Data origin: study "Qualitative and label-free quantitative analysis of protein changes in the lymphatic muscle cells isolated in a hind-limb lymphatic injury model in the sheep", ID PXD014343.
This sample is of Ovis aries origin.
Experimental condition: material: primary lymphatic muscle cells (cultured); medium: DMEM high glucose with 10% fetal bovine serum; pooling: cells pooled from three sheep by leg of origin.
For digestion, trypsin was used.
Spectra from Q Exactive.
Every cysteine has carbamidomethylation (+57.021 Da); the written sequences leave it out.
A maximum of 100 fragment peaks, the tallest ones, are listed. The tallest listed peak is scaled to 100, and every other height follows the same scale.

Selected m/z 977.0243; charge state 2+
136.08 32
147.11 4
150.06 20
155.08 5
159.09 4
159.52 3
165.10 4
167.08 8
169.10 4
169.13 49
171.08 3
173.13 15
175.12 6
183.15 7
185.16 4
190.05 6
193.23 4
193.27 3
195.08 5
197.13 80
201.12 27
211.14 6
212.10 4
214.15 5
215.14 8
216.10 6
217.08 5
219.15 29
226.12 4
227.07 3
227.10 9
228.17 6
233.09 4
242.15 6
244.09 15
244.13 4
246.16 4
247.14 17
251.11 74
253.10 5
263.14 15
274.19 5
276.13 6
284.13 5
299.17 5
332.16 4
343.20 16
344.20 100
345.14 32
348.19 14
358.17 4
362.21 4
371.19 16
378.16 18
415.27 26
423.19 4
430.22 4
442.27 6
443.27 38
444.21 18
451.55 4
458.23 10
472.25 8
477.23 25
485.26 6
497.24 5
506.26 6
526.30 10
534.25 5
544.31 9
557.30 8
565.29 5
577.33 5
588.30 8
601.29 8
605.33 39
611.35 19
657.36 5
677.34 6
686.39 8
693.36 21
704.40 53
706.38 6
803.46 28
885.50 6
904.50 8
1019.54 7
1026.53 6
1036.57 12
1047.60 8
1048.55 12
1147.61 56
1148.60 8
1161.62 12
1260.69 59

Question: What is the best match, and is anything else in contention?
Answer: VKDVYVVTDQIPVFVTM, probability 0.99

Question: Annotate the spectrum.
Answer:
* 150.06 = y1
* 251.11 = y2
* 497.24 = y4
* 693.36 = y6
* 228.17 = b2
* 343.20 = b3
* 442.27 = b4
* 605.33 = b5
* 704.40 = b6
* 803.46 = b7
* 904.50 = b8
* 1019.54 = b9
* 1147.61 = b10
* 1260.69 = b11
* 233.09 = y2-H2O
* 332.16 = y3-H2O
* 211.14 = b2-NH3
* 588.30 = b5-NH3
* 686.39 = b6-H2O
* 565.29 = b10-H2O 2+
* 344.20 = internal-PVF
* 345.14 = internal-TDQ
* 348.19 = internal-FVT
* 362.21 = internal-VYV
* 378.16 = internal-DVY
* 443.27 = internal-PVFV
* 444.21 = internal-VTDQ
* 458.23 = internal-TDQI
* 477.23 = internal-DVYV
* 506.26 = internal-KDVY
* 544.31 = internal-PVFVT
* 136.08 = imm Y

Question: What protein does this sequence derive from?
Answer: Mitochondrial assembly of ribosomal large subunit protein 1 (JEQ12_015409, A0A836D3J3), residues 223 to 239 (shared; other genes: 1).